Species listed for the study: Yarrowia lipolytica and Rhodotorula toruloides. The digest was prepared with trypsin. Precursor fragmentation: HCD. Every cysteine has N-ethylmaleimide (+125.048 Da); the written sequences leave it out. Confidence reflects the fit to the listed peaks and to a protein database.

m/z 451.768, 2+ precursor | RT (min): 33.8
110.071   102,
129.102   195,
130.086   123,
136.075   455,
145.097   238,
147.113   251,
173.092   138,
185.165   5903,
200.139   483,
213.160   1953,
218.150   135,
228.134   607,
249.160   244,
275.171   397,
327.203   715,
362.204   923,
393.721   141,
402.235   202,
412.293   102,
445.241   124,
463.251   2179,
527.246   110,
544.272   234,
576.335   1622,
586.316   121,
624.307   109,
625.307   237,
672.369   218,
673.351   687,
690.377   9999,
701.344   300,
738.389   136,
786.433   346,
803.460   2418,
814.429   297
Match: VLNITSGAK, probability 99%
PTMs: none
Elemental formula: C39H71N11O13
Calculated monoisotopic mass: 901.5233 Da
Explained intensity: 92%
Cleavages seen: 8 of 8
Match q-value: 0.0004
Precursor neutral mass: 901.521 Da
Annotation:
| m/z | ion |
|---|---|
| 690.377 | y7 |
| 185.165 | a2 |
| 803.460 | y8 |
| 463.251 | y5 |
| 213.160 | b2 |
| 576.335 | y6 |
| 362.204 | y4 |
| 327.203 | b3 |
| 673.351 | y7-NH3 |
| 228.134 | internal-LN |
| 200.139 | y2-H2O |
| 275.171 | y3 |
| 786.433 | y8-NH3 |
| 147.113 | y1 |
| 672.369 | y7-H2O |
| 402.235 | y8^2 |
| 129.102 | y1-H2O |
| 393.721 | y8-NH3^2 |
| 173.092 | y4-NH3^2 |
| 218.150 | y2 |
| 445.241 | y5-H2O |
| 130.086 | y1-NH3 |